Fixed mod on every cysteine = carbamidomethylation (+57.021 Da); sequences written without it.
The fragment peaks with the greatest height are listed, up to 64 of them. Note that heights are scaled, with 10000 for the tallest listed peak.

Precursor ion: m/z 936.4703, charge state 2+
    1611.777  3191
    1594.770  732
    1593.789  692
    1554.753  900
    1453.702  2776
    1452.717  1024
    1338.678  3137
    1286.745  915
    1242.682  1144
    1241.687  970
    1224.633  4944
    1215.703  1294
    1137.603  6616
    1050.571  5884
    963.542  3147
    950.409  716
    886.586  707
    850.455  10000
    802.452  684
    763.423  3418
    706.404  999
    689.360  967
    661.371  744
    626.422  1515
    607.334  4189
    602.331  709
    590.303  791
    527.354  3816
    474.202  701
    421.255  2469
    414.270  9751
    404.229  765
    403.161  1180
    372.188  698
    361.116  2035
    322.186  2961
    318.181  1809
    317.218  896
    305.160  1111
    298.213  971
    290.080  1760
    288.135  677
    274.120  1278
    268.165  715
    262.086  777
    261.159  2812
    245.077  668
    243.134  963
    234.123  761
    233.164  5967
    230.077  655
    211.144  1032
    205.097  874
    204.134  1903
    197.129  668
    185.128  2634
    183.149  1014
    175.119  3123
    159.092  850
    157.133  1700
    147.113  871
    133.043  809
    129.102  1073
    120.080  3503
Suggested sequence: LFGTN(deam)NSSSISGVWVFR
Certainty: 0.98
Modifications: deamidation on N5; Error: +2.5 ppm; Intensity explained: 60%; Bonds covered: 15 of 16; Protein: Elongation factor 1-gamma (EEF1G, P26641); Location: 362-378; Organism: Homo sapiens; Stretches of unproven order: L1-F2
Annotated peaks: 175.12 -> y1, 322.19 -> y2, 421.26 -> y3, 607.33 -> y4, 706.40 -> y5, 763.42 -> y6, 850.46 -> y7, 963.54 -> y8, 1050.57 -> y9, 1137.60 -> y10, 1224.63 -> y11, 1338.68 -> y12, 1453.70 -> y13, 1554.75 -> y14, 1611.78 -> y15, 261.16 -> b2, 318.18 -> b3, 305.16 -> y2-NH3, 404.23 -> y3-NH3, 590.30 -> y4-NH3, 233.16 -> a2, 205.10 -> internal-FG, 230.08 -> internal-N(deam)N, 120.08 -> imm F, 159.09 -> imm W

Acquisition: Species of origin: Homo sapiens. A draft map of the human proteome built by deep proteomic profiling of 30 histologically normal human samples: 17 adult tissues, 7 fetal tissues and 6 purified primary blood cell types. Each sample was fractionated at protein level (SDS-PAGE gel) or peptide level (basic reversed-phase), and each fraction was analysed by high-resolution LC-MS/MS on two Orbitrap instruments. Conditions of this sample: clinical group: histologically normal; time: adult; material: monocytes; extract: basic reversed-phase peptide fractionation; method: basic reversed-phase fractionation, LTQ Orbitrap Elite; fraction: 06. Peptide fragmentation: HCD.